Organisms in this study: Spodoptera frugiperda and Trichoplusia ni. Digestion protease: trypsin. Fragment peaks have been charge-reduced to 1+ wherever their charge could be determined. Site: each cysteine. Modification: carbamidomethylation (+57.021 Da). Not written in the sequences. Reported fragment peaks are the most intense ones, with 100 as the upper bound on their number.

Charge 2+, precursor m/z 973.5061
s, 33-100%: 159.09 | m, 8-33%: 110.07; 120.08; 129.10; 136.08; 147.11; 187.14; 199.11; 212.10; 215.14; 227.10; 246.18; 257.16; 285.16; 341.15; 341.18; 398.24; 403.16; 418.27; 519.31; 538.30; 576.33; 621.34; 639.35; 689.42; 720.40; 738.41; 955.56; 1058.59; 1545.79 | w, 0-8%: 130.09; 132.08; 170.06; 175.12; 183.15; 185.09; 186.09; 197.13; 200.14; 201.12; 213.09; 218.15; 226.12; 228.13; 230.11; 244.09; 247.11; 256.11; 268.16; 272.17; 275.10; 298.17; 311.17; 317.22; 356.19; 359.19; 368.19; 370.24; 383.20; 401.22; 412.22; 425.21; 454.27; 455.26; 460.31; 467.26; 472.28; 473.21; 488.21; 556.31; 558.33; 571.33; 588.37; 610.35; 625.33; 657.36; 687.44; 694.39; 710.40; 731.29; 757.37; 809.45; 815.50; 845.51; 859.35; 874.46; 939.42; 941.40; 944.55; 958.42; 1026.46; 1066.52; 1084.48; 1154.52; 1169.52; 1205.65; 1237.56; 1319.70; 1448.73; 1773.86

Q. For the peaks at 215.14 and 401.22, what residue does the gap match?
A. Here the gap is 186.08, a match for tryptophan (W) with its residue mass of 186.08.

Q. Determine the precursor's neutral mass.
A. 1944.998 Da, which is the difference m/z − 1.00728 multiplied by 2.

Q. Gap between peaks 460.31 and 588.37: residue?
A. The separation is 128.06, consistent with glutamine (Q) at residue mass 128.06.

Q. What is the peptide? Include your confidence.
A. TLWPENFNEQVQTIVK
Conf.: very strong
Competing matches: none found

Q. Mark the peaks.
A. [(147.11, "y1 +K"), (246.18, "y2 +V"), (460.31, "y4 +TI"), (588.37, "y5 +Q"), (687.44, "y6 +V"), (815.50, "y7 +Q"), (1058.59, "y9 +NE"), (1205.65, "y10 +F"), (1319.70, "y11 +N"), (1448.73, "y12 +E"), (1545.79, "y13 +P"), (215.14, "b2 +TL"), (401.22, "b3 +W"), (129.10, "y1-18"), (130.09, "y1-17"), (197.13, "b2-18"), (187.14, "a2"), (341.15, "int(PEN)"), (356.19, "int(QVQ)"), (488.21, "int(PENF)"), (120.08, "imm F"), (159.09, "imm W")]

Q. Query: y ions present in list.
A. y1, y2, y4, y5, y6, y7, y9, y10, y11, y12 and y13.

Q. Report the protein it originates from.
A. Chromodomain Y-like protein (LOC118281732, A0A9R0DKR2, Spodoptera frugiperda), residues 869 to 884; the same sequence is also encoded elsewhere (other genes: 1).

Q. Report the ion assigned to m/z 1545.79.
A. m/z 1545.79 corresponds to y13, i.e. the last 13 residues (PENFNEQVQTIVK), charge 1+.